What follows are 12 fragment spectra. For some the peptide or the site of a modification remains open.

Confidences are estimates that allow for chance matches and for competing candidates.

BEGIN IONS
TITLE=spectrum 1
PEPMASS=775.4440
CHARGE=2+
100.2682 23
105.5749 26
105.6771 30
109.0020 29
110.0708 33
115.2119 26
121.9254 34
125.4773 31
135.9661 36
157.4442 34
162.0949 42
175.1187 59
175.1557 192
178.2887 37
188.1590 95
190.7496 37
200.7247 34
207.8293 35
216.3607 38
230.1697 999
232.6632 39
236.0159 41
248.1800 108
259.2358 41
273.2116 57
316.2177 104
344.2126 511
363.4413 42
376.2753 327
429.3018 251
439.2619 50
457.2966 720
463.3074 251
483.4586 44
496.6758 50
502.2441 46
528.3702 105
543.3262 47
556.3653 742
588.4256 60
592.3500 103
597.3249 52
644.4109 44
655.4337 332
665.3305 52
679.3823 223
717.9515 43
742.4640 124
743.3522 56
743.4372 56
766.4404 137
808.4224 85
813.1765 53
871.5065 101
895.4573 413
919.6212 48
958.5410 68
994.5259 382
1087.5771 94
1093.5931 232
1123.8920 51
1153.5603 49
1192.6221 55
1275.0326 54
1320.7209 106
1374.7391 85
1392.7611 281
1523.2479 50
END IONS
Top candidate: [TMT6plex]-NLVVSESESK[TMT6plex], 0.99
Calculated monoisotopic mass: 1548.8765 Da
Precursor error: -2.0 ppm
Protein: FRAS1-related extracellular matrix protein 2 (Frem2, Q6NVD0)
Annotated peaks: 230.1697 intact tag | 316.2177 a1+ | 344.2126 b1+ | 376.2753 y1+ | 429.3018 a2+ | 457.2966 b2+ | 463.3074 y2+ | 528.3702 a3+ | 556.3653 b3+ | 592.3500 y3+ | 655.4337 b4+ | 679.3823 y4+ | 742.4640 b5+ | 766.4404 parent-H2O++ | 808.4224 y5+ | 871.5065 b6+ | 895.4573 y6+ | 958.5410 b7+ | 994.5259 y7+ | 1087.5771 b8+ | 1093.5931 y8+

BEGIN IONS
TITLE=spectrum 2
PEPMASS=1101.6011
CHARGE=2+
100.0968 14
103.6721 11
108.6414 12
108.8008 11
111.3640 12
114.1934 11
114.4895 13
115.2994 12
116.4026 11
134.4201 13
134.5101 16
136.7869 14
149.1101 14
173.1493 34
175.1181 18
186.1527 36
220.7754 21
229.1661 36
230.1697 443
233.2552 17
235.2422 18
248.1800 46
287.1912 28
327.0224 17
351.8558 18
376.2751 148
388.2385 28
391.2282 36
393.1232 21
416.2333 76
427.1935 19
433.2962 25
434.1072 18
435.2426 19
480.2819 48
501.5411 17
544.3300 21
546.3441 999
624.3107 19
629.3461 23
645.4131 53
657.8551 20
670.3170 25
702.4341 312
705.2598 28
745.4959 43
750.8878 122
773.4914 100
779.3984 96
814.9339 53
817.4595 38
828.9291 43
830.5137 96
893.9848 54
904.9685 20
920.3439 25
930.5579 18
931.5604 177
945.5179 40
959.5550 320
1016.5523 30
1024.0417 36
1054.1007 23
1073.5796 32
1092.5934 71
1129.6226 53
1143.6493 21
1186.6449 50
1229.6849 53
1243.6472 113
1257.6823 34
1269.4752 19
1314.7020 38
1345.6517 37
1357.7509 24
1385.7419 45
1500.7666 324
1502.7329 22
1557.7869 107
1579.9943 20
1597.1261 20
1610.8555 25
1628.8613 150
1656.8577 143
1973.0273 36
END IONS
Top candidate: [TMT6plex]-GEK[TMT6plex]GEP[Oxidation]GGAGADGVP[Oxidation]GK[TMT6plex], 0.75
Annotated peaks: 230.1697 intact tag | 287.1912 b1+ | 376.2751 y1+ | 388.2385 a2+ | 416.2333 b2+ | 427.1935 internal P[Oxidation]GGAGA | 433.2962 y2+ | 544.3300 internal EK[TMT6plex]G | 546.3441 y3+ | 629.3461 b9++ | 645.4131 y4+ | 657.8551 b10++ | 702.4341 y5+ | 745.4959 a3+ | 750.8878 b12++ | 773.4914 b3+ | 779.3984 b13++ | 817.4595 y6+ | 828.9291 b14++ | 830.5137 b4+ | 893.9848 y15++ | 904.9685 b16-H2O++ | 931.5604 a5+ | 945.5179 y8+ | 959.5550 b5+ | 1016.5523 y9+ | 1073.5796 y10+ | 1092.5934 parent-H2O++ | 1129.6226 b7+ | 1186.6449 b8+ | 1229.6849 a9+ | 1243.6472 y12+ | 1257.6823 b9+ | 1314.7020 b10+ | 1357.7509 a11+ | 1385.7419 b11+ | 1500.7666 b12+ | 1557.7869 b13+ | 1628.8613 a14+ | 1656.8577 b14+

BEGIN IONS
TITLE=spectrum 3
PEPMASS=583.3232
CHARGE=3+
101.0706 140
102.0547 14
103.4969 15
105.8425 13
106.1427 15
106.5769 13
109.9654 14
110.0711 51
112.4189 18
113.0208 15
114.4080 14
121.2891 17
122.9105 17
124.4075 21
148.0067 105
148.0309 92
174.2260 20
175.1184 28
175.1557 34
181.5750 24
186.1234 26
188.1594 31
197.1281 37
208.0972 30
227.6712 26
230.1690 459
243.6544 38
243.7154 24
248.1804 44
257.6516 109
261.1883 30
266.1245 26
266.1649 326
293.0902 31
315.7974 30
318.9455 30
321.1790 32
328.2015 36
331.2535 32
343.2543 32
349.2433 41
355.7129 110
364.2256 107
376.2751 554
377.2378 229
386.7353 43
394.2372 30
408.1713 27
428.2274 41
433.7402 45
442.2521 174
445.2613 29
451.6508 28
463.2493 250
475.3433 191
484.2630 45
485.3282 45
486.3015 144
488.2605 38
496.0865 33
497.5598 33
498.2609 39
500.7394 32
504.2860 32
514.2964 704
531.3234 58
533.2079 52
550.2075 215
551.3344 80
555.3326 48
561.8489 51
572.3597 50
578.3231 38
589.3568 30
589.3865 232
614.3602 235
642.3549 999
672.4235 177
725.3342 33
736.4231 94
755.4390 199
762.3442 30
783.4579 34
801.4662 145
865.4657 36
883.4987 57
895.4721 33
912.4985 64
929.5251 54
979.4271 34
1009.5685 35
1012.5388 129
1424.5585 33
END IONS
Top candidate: [TMT6plex]-FHQLQEM[Oxidation]NVK[TMT6plex], 0.99
Calculated monoisotopic mass: 1746.9493 Da
Precursor error: -0.9 ppm
Protein: Leucine-rich PPR motif-containing protein, mitochondrial (Lrpprc, Q6PB66)
Annotated peaks: 101.0706 immonium Q | 102.0547 immonium E | 110.0711 immonium H | 230.1690 intact tag | 257.6516 b2++ | 266.1245 internal HQ | 349.2433 a1+ | 376.2751 y1+ | 377.2378 b1+ | 433.7402 b5-NH3++ | 442.2521 b5++ | 475.3433 y2+ | 486.3015 a2+ | 488.2605 y6-H2O++ | 498.2609 b6-NH3++ | 514.2964 b2+ | 572.3597 y3-NH3+ | 589.3865 y3+ | 614.3602 a3+ | 642.3549 b3+ | 672.4235 y4-CH4SO+ | 736.4231 y4+ | 755.4390 b4+ | 801.4662 y5-CH4SO+ | 865.4657 y5+ | 883.4987 b5+ | 929.5251 y6-CH4SO+ | 1012.5388 b6+

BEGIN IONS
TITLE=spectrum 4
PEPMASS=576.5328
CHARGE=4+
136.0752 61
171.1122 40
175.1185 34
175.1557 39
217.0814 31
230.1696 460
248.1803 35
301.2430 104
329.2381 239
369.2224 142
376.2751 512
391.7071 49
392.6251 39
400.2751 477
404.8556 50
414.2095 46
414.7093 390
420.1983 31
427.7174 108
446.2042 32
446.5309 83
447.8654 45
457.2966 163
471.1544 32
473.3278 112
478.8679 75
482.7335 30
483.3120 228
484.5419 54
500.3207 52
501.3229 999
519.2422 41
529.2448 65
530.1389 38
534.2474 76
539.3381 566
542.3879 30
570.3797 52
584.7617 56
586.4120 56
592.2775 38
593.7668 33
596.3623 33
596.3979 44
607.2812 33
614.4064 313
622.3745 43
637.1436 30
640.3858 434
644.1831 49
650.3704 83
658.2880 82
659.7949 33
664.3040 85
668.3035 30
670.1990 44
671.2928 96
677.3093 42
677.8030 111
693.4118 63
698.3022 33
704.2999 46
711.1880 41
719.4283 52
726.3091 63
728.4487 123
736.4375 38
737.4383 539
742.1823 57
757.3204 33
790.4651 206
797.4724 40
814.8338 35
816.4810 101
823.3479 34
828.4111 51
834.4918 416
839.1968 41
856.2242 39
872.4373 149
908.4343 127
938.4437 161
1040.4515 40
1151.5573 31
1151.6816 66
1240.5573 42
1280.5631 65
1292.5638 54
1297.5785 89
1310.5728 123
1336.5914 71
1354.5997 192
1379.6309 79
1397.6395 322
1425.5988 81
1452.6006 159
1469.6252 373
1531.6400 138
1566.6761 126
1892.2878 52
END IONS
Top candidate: [TMT6plex]-VATLNSEEENDPPTYK[TMT6plex] plus a calcium ion in place of two protons (+37.947 Da), site not determined, 0.90
Protein: Vigilin (Hdlbp, Q8VDJ3)
Annotated peaks: 136.0752 immonium Y | 230.1696 intact tag | 301.2430 a1+ | 329.2381 b1+ | 369.2224 y4++ | 376.2751 y1+ | 400.2751 b2+ | 473.3278 a3+ | 483.3120 b3-H2O+ | 501.3229 b3+ | 539.3381 y2+ | 586.4120 a4+ | 596.3979 b4-H2O+ | 614.4064 b4+ | 622.3745 y3-H2O+ | 640.3858 y3+ | 719.4283 y4-H2O+ | 728.4487 b5+ | 737.4383 y4+ | 797.4724 b6-H2O+ | 816.4810 y5-H2O+ | 834.4918 y5+ | 1240.5573 b9+ | 1336.5914 b10-H2O+ | 1354.5997 b10+ | 1452.6006 b11-NH3+ | 1469.6252 b11+ | 1566.6761 b12+

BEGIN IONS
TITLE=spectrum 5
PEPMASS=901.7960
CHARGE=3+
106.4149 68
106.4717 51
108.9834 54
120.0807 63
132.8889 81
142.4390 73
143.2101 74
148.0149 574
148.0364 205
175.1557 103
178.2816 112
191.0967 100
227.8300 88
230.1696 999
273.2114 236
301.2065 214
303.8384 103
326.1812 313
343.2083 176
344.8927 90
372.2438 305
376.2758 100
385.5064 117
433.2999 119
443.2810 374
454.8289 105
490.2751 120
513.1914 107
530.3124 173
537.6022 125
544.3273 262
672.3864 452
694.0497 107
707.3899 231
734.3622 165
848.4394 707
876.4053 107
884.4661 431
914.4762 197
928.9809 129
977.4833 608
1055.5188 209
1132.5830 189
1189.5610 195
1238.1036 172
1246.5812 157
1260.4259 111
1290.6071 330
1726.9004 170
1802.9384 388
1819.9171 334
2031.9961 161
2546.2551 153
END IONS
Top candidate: [TMT6plex]-AAATQPDGK[TMT6plex]DTPDEPW[Trp->Kynurenin]AFPAR, 0.85
Calculated monoisotopic mass: 2702.3706 Da
Precursor error: -1.6 ppm
Protein: Staphylococcal nuclease domain-containing protein 1 (Snd1, Q78PY7)
Annotated peaks: 120.0807 immonium F | 230.1696 intact tag | 273.2114 a1+ | 301.2065 b1+ | 326.1812 y3-NH3+ | 343.2083 y3+ | 372.2438 b2+ | 443.2810 b3+ | 490.2751 y4+ | 530.3124 internal DGK[TMT6plex] | 544.3273 b4+ | 672.3864 b5+ | 707.3899 b10++ | 734.3622 y6-NH3+ | 848.4394 y7+ | 884.4661 b7+ | 977.4833 y8+ | 1189.5610 y10+ | 1290.6071 y11+ | 1726.9004 b13+ | 1819.9171 y14+ | 2031.9961 y16+

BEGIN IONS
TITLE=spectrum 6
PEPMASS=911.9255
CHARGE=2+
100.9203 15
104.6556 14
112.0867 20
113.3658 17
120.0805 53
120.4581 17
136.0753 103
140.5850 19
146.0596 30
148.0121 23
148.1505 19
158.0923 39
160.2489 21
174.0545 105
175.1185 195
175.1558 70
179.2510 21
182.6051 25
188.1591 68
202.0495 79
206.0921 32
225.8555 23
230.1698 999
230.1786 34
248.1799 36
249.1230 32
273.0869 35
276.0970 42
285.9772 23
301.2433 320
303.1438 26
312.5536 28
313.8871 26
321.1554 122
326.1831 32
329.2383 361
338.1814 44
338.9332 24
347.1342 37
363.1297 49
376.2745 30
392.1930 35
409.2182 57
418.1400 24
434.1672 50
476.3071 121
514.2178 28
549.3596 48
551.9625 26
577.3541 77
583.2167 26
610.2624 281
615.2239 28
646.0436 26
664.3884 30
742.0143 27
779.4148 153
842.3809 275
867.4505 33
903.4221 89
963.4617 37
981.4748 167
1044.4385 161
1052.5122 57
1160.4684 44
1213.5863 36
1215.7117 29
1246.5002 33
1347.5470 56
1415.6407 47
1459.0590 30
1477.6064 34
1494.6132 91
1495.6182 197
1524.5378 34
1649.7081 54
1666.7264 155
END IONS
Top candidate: [TMT6plex]-VFTSDSDASGW[Dioxidation]AYR, 0.85
Calculated monoisotopic mass: 1821.8372 Da
Precursor error: -0.4 ppm
Protein: Zinc finger CCCH type containing 7B (Zc3h7b, F8VPP8)
Annotated peaks: 112.0867 immonium R-NH3 | 120.0805 immonium F | 136.0753 immonium Y | 158.0923 y1-NH3+ | 175.1185 y1+ | 230.1698 intact tag | 249.1230 internal FT | 276.0970 internal GW[Dioxidation] | 301.2433 a1+ | 321.1554 y2-NH3+ | 329.2383 b1+ | 338.1814 y2+ | 347.1342 internal GW[Dioxidation]A | 363.1297 internal SGW[Dioxidation] | 392.1930 y3-NH3+ | 409.2182 y3+ | 434.1672 internal ASGW[Dioxidation] | 476.3071 b2+ | 549.3596 a3+ | 577.3541 b3+ | 610.2624 y4-NH3+ | 664.3884 b4+ | 779.4148 b5+ | 842.3809 y7+ | 903.4221 parent-NH3++ | 963.4617 b7-H2O+ | 981.4748 b7+ | 1044.4385 y9+ | 1052.5122 b8+ | 1246.5002 y11+ | 1347.5470 y12+ | 1494.6132 y13+

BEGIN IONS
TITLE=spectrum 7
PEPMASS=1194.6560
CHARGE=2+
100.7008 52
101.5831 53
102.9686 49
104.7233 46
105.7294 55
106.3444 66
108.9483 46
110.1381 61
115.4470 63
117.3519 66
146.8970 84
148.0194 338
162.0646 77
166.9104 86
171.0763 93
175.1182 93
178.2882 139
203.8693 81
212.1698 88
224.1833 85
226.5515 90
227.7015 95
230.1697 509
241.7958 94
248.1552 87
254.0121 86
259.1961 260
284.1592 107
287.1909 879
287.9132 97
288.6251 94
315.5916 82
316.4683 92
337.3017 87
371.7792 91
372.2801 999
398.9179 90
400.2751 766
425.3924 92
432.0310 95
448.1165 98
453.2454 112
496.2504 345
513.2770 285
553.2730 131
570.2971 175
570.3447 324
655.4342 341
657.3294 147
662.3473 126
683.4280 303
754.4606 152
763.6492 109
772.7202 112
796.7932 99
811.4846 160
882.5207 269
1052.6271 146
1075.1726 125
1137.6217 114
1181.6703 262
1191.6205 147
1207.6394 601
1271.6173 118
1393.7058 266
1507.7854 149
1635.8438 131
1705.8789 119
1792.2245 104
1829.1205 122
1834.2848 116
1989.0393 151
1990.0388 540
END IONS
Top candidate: [TMT6plex]-GLP[Oxidation]GIAGALGEP[Oxidation]GPLGISGPP[Oxidation]GAR, 0.65
Annotated peaks: 171.0763 internal P[Oxidation]G | 175.1182 y1+ | 230.1697 intact tag | 259.1961 a1+ | 284.1592 internal LP[Oxidation]G | 287.1909 b1+ | 372.2801 a2+ | 400.2751 b2+ | 496.2504 y5-NH3+ | 513.2770 y5+ | 553.2730 y6-NH3+ | 570.2971 y6+ | 570.3447 b4+ | 655.4342 a5+ | 657.3294 y7+ | 683.4280 b5+ | 754.4606 b6+ | 811.4846 b7+ | 882.5207 b8+ | 1052.6271 b10+ | 1181.6703 b11+ | 1207.6394 y13+ | 1393.7058 y15+ | 1705.8789 y19+ | 1989.0393 y22+

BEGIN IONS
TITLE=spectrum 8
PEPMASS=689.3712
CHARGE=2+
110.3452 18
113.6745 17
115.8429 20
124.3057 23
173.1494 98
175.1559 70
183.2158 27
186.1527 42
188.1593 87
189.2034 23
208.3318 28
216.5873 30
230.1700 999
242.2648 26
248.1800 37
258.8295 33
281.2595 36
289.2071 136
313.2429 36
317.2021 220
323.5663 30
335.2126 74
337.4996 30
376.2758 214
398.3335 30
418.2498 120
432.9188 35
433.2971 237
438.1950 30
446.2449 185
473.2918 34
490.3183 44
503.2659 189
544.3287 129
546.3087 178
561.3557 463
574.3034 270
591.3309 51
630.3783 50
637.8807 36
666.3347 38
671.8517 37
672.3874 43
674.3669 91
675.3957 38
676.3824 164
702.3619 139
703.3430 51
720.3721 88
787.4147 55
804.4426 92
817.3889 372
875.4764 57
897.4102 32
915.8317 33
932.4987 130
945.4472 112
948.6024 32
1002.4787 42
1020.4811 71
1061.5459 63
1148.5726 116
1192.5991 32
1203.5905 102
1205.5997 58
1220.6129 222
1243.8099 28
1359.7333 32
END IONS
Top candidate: [TMT6plex]-SEGSP[Oxidation]NQGK[TMT6plex], 0.75
Annotated peaks: 230.1700 intact tag | 289.2071 a1+ | 317.2021 b1+ | 376.2758 y1+ | 418.2498 a2+ | 433.2971 y2+ | 446.2449 b2+ | 503.2659 b3+ | 544.3287 y3-NH3+ | 561.3557 y3+ | 675.3957 y4+ | 703.3430 b5+ | 817.3889 b6+ | 875.4764 y6+ | 932.4987 y7+ | 945.4472 b7+ | 1061.5459 y8+

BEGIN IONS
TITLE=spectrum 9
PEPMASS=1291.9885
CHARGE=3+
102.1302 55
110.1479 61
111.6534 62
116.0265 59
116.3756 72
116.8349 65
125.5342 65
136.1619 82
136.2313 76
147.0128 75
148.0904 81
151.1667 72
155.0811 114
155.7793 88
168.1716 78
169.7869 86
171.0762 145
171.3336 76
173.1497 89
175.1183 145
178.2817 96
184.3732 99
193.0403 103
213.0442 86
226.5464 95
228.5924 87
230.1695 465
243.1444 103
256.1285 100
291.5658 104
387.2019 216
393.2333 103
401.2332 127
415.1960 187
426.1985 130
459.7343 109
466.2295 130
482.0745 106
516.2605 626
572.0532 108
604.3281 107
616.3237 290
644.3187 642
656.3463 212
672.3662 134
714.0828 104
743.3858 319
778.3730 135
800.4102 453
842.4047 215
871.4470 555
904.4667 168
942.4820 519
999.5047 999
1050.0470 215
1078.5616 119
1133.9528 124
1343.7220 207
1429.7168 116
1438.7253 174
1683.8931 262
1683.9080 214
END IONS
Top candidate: no peptide assigned

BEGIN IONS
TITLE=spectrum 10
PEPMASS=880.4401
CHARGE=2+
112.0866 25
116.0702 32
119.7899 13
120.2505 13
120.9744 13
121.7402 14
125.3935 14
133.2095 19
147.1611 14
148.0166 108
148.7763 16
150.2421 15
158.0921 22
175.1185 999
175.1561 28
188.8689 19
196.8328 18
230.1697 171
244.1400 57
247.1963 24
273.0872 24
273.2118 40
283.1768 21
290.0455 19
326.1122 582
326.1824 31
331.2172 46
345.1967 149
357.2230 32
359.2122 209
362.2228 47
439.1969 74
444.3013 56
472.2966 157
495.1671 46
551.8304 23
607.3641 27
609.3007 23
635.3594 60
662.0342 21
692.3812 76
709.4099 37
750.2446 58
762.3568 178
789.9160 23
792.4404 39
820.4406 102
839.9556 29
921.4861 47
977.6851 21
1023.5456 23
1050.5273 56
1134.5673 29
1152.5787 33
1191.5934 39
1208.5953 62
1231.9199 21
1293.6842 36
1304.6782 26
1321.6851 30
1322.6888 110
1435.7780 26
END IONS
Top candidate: [TMT6plex]-EIYGQTETGLIC[Trioxidation]R, 0.90
Calculated monoisotopic mass: 1758.8661 Da
Precursor error: -0.3 ppm
Protein: Acyl-coenzyme A synthetase ACSM2, mitochondrial (Acsm2, Q8K0L3)
Annotated peaks: 112.0866 immonium R-NH3 | 158.0921 y1-NH3+ | 175.1185 y1+ | 230.1697 intact tag | 326.1122 y2+ | 331.2172 a1+ | 359.2122 b1+ | 439.1969 y3+ | 444.3013 a2+ | 472.2966 b2+ | 607.3641 a3+ | 609.3007 y5+ | 635.3594 b3+ | 692.3812 b4+ | 792.4404 a5+ | 820.4406 b5+ | 921.4861 b6+ | 1050.5273 b7+ | 1208.5953 b9+ | 1293.6842 a10+ | 1321.6851 b10+

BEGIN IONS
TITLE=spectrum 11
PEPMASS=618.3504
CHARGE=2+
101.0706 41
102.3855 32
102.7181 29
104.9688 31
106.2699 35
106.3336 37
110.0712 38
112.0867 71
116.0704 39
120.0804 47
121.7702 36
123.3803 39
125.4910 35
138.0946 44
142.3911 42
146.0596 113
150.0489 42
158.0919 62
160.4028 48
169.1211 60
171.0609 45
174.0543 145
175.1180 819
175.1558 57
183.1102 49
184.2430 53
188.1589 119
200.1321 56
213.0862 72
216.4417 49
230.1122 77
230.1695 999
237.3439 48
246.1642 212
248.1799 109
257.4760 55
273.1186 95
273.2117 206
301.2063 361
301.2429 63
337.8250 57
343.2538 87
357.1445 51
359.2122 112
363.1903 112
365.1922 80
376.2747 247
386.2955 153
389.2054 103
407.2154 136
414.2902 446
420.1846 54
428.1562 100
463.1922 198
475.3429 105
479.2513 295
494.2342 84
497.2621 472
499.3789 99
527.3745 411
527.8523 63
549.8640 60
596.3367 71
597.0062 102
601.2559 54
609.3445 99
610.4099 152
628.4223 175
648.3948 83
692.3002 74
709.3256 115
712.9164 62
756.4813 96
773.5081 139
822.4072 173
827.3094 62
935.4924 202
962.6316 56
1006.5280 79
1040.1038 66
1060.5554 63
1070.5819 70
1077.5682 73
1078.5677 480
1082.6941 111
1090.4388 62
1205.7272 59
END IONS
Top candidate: [TMT6plex]-AILTQW[Trp->Kynurenin]DR, 0.90
Calculated monoisotopic mass: 1234.6873 Da
Precursor error: -0.8 ppm
Annotated peaks: 101.0706 immonium Q | 112.0867 immonium R-NH3 | 158.0919 y1-NH3+ | 175.1180 y1+ | 230.1695 intact tag | 273.1186 y2-NH3+ | 273.2117 a1+ | 301.2063 b1+ | 386.2955 a2+ | 414.2902 b2+ | 420.1846 internal TQW[Trp->Kynurenin] | 463.1922 y3-NH3+ | 499.3789 a3+ | 527.3745 b3+ | 609.3445 parent-H2O++ | 610.4099 b4-H2O+ | 628.4223 b4+ | 692.3002 y5-NH3+ | 709.3256 y5+ | 756.4813 b5+ | 822.4072 y6+ | 935.4924 y7+

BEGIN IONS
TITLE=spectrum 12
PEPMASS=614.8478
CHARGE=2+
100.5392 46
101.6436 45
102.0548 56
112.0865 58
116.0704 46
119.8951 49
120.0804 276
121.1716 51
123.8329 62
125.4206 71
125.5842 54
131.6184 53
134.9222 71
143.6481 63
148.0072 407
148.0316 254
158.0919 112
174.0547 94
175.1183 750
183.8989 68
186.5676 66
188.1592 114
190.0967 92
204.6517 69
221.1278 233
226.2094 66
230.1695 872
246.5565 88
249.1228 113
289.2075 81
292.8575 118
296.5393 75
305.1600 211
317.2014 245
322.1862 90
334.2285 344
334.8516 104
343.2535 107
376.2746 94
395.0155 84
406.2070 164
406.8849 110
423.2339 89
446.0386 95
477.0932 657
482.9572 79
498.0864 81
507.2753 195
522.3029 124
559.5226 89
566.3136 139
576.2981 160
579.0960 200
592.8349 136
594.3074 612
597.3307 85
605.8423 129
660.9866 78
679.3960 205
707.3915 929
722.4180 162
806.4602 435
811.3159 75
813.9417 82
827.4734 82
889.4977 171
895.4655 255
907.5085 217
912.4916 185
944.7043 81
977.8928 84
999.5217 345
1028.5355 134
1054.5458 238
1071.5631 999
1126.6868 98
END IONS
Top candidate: [TMT6plex]-SW[Trp->Kynurenin]SLVTFR, 0.90
Calculated monoisotopic mass: 1227.6815 Da
Precursor error: -0.3 ppm
Protein: Plectin (Plec, Q9QXS1)
Annotated peaks: 112.0865 immonium R-NH3 | 120.0804 immonium F | 158.0919 y1-NH3+ | 175.1183 y1+ | 221.1278 internal TF-CO | 230.1695 intact tag | 249.1228 internal TF | 289.2075 a1+ | 305.1600 y2-NH3+ | 317.2014 b1+ | 322.1862 y2+ | 406.2070 y3-NH3+ | 423.2339 y3+ | 507.2753 b2+ | 522.3029 y4+ | 566.3136 a3+ | 576.2981 b3-H2O+ | 594.3074 b3+ | 605.8423 parent-H2O++ | 679.3960 a4+ | 707.3915 b4+ | 722.4180 y6+ | 806.4602 b5+ | 889.4977 b6-H2O+ | 895.4655 y7-NH3+ | 907.5085 b6+ | 912.4916 y7+

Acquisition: The sample was taken from Mus musculus. Organ cryosections UV-crosslinked (254 nm) or not, lysed, poly(A) RNPs captured on LNA2.T beads and RNase-eluted; SP3 digestion, TMT10plex labelling, high-pH fractionation; nano-LC C18 on Orbitrap Fusion Lumos, positive DDA. Proteolytic enzyme: trypsin. The spectra were recorded on Orbitrap Fusion Lumos.